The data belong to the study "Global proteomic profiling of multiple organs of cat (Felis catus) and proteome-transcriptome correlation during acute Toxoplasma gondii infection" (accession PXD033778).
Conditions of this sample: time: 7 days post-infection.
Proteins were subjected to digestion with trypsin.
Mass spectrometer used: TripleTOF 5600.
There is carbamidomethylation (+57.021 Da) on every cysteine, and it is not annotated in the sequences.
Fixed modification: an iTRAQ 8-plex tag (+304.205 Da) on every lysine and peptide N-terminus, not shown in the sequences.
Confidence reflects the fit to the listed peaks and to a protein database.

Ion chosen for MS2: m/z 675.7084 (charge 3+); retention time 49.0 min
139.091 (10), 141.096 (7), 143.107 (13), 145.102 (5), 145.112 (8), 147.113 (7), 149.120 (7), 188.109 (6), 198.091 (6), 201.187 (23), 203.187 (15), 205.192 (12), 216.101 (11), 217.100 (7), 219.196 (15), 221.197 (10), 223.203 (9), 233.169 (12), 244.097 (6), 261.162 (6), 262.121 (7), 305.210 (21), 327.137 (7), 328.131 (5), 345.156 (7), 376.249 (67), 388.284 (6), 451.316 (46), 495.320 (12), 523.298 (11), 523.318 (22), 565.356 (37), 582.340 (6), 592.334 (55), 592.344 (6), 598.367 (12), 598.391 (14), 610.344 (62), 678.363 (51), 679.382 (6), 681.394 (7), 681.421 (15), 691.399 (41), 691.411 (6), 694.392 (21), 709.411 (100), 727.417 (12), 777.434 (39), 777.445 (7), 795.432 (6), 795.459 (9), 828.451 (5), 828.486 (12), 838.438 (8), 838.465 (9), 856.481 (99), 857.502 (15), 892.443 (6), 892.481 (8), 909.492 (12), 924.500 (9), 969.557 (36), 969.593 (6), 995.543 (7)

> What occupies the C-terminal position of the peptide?
The residue is lysine (K).

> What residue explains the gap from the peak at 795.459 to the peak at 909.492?
They sit 114.033 apart, and that matches asparagine (N) (residue mass 114.043).

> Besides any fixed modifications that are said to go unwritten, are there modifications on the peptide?
No, nothing to report.

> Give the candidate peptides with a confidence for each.
AFSVFLFNTENK
Match probability: 99%
Competing matches: nothing close

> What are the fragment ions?
305.210 -> tag ion; 376.249 -> b1; 451.316 -> y1; 495.320 -> a2; 523.318 -> b2; 565.356 -> y2; 582.340 -> a3; 592.344 -> b3-H2O; 610.344 -> b3; 681.421 -> a4; 691.411 -> b4-H2O; 694.392 -> y3; 709.411 -> b4; 777.445 -> y4-H2O; 795.459 -> y4; 828.486 -> a5; 838.465 -> b5-H2O; 856.481 -> b5; 892.481 -> y5-NH3; 909.492 -> y5; 969.557 -> b6